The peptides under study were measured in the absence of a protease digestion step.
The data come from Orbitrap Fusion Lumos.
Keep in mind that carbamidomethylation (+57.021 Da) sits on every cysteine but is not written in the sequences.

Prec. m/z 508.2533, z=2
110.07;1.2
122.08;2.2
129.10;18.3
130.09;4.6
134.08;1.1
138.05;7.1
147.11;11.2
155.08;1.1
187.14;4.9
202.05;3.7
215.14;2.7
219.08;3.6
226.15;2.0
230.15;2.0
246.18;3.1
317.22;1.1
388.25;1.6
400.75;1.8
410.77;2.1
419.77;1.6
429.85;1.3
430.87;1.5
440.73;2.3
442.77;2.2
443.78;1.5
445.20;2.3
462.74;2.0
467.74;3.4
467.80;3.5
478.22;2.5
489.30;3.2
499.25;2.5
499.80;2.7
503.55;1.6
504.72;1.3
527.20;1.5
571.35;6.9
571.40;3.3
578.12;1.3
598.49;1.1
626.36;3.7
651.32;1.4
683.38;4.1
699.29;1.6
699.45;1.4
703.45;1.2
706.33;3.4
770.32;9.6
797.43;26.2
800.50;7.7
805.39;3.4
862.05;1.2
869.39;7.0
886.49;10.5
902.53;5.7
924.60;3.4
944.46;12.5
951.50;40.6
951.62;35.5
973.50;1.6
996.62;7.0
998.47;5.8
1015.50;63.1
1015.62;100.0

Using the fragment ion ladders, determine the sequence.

In neutral form, the 2+ precursor at m/z 508.2533 has a mass of 1014.492 Da.

Starting from water plus a proton (19.018), the y series reads from the C-terminus:
y1 147.11: +128.09 = K
y2 246.18: +99.07 = V
y3 317.22: +71.04 = A
y4 388.25: +71.03 = A
y5 489.30: +101.05 = T
y6 626.36: +137.06 = H
y7 683.38: +57.02 = G
y8 797.43: +114.05 = N
y9 944.46: +147.03 = M(+15.99)
What is left from the last y ion to MH+: 71.04 = A

Stepping through the b ions from the N-terminus, beginning from a proton (1.007):
b2 219.08: +218.07 = a mass that would fit A + M(+15.99), or M + S
b(n) 527.20: +308.12 = a gap that this step does not resolve
b(n) 699.29: +172.09 = a mass that would fit A + T
b(n) 770.32: +71.03 = A
b(n) 869.39: +99.07 = V
Remainder from the last b ion to MH+ minus water: 128.10 = K

Spectrum assigned to AM(+15.99)NGHTAAVK (calc. 1014.492 Da).

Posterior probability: 0.99
Fragment matches:
prec	1015.50
y8	797.43
y1-H2O	129.10
y9	944.46
y1	147.11
b8	770.32
b9	869.39
y1-NH3	130.09
y7	683.38
y6	626.36
b2	219.08
b9-CH4SO	805.39
b8-CH4SO	706.33
y5	489.30
y2	246.18
prec-H2O²⁺	499.25
y4	388.25
b7	699.29
b5	527.20
Imm-H	110.07
y3	317.22
b2-CH4SO	155.08